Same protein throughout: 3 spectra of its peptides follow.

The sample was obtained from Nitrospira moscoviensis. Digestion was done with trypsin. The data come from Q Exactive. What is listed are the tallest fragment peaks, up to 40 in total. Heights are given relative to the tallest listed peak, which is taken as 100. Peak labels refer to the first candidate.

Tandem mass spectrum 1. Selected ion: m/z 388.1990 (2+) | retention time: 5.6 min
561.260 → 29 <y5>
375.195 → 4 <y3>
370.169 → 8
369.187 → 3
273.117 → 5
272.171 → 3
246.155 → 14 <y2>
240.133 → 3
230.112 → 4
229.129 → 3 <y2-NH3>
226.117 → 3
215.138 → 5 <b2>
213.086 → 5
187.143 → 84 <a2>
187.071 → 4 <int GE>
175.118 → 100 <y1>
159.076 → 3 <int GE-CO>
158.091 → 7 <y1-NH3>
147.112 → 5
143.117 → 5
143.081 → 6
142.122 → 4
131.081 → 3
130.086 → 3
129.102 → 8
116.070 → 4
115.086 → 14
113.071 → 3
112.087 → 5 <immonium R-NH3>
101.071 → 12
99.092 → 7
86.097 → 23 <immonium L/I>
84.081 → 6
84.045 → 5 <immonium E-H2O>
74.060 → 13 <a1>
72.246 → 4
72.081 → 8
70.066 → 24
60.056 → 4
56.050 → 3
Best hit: TIGEEAR, 90%

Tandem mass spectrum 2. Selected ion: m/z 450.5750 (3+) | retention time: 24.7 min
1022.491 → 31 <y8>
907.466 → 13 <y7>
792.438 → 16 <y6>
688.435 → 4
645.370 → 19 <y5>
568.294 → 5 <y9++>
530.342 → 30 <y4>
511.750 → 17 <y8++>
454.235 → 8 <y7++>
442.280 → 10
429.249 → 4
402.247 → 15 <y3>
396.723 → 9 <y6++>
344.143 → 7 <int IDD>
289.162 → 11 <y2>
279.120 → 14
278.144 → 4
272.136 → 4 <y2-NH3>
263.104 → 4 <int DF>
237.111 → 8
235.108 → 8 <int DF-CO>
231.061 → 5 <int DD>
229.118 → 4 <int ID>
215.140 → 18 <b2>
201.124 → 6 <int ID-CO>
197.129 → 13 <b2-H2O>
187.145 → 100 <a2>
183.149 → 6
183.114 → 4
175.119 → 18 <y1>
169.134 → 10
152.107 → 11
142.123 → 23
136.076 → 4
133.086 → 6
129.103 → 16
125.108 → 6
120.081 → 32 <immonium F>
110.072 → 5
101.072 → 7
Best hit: LTIDDFDKINR, 99%

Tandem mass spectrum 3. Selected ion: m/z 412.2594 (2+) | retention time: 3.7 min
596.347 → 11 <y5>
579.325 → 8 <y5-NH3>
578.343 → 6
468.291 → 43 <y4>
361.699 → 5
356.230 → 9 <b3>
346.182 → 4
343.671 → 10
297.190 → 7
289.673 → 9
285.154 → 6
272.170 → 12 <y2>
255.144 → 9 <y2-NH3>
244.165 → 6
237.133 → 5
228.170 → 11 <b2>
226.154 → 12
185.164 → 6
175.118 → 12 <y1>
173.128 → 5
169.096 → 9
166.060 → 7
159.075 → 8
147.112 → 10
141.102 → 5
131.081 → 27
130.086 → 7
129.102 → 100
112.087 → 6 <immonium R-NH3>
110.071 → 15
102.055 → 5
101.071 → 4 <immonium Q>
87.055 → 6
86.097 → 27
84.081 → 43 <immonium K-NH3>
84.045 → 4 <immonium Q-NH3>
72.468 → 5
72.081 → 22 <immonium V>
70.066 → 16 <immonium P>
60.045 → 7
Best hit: VKQPVPR, 95%

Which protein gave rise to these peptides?
Dihydroxy-acid dehydratase (ilvD, A0A0K2GGT9).

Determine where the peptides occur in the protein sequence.
LTIDDFDKINR (291-301), TIGEEAR (350-356), VKQPVPR (528-534).

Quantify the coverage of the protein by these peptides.
25/557 residues (4%).